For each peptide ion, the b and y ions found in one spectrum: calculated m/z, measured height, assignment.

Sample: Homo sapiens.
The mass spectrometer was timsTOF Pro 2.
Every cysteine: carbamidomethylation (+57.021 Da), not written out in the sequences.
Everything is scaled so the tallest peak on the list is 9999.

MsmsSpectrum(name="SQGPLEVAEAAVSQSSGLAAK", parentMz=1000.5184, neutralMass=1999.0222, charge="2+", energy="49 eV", peaks={289.187: (7377, "y3"), 459.293: (6806, "y5"), 483.256: (4397, "b5"), 546.325: (5746, "y6"), 612.299: (6240, "b6"), 633.357: (7870, "y7"), 711.367: (9999, "b7"), 782.404: (9926, "b8"), 848.447: (6596, "y9"), 911.447: (4397, "b9"), 947.516: (5317, "y10"), 982.484: (6806, "b10"), 1018.553: (3759, "y11"), 1053.521: (7729, "b11"), 1089.590: (6171, "y12"), 1152.589: (6738, "b12"), 1218.632: (4751, "y13"), 1289.670: (4467, "y14"), 1388.738: (6596, "y15")})

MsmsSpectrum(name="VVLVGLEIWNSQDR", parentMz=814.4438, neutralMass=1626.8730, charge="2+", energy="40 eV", peaks={312.228: (5346, "b3"), 411.297: (6738, "b4"), 468.318: (9999, "b5"), 710.445: (5278, "b7"), 1009.608: (7568, "b9"), 1160.569: (2846, "y9"), 1217.591: (5624, "y10"), 1316.659: (6806, "y11")})

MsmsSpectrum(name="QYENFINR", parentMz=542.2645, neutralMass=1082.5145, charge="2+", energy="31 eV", peaks={289.162: (6523, "y2"), 402.246: (5668, "y3"), 549.314: (3286, "y4"), 663.357: (7616, "y5"), 682.283: (5380, "b5"), 792.400: (9999, "y6"), 955.463: (5668, "y7")})

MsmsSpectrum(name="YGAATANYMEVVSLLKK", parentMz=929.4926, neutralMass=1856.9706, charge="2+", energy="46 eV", peaks={275.208: (5122, "y2"), 292.129: (9999, "b3"), 501.376: (4699, "y4"), 535.251: (3132, "b6"), 588.408: (3916, "y5"), 649.294: (5239, "b7"), 687.476: (7226, "y6"), 786.545: (3313, "y7"), 812.357: (6806, "b8"), 915.587: (4458, "y8"), 943.398: (542, "b9"), 1046.628: (7348, "y9"), 1072.440: (5844, "b10"), 1171.509: (3132, "b11"), 1209.691: (4035, "y10"), 1323.734: (2529, "y11"), 1357.609: (3674, "b13"), 1394.771: (4397, "y12")})

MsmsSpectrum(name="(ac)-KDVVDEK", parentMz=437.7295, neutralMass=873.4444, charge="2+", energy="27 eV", peaks={385.208: (2934, "b3"), 490.251: (4375, "y4"), 589.319: (2309, "y5"), 599.304: (1848, "b5"), 704.346: (9999, "y6"), 728.346: (2010, "b6")})

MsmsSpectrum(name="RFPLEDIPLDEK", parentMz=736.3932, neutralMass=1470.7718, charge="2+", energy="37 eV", peaks={391.182: (2751, "y3"), 504.266: (2751, "y4"), 601.319: (9999, "y5"), 714.403: (3755, "y6"), 758.383: (5678, "b6"), 871.467: (1616, "b7"), 968.520: (3012, "b8"), 1081.604: (4104, "b9"), 1196.631: (3581, "b10"), 1325.674: (1092, "b11")})